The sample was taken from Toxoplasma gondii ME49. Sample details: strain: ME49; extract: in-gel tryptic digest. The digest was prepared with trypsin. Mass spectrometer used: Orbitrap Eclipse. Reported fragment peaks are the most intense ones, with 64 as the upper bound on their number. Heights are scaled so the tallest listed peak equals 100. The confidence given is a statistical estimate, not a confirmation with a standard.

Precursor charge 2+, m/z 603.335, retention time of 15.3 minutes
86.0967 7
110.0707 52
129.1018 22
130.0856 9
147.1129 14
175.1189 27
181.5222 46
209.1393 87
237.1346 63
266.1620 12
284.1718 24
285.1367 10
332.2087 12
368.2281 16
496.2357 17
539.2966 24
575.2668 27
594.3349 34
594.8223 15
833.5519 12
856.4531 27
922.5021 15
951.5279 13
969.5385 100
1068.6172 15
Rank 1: HVITTQLEHK
Assignment confidence: confident, 99%
Modifications: none | Cleavages seen: 4 of 9 | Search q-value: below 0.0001 | Stretches of unproven order: H1-V2, T4-E8
Fragment assignments:
m/z 147.11: y1
m/z 284.17: y2
m/z 856.45: y7
m/z 969.54: y8
m/z 237.13: b2
m/z 922.50: b8
m/z 129.10: y1-18
m/z 130.09: y1-17
m/z 266.16: y2-18
m/z 951.53: y8-18
m/z 332.21: b3-18
m/z 209.14: a2
m/z 594.33: p-18(2+)
m/z 594.82: p-17(2+)
m/z 86.10: immonium L/I
m/z 110.07: immonium H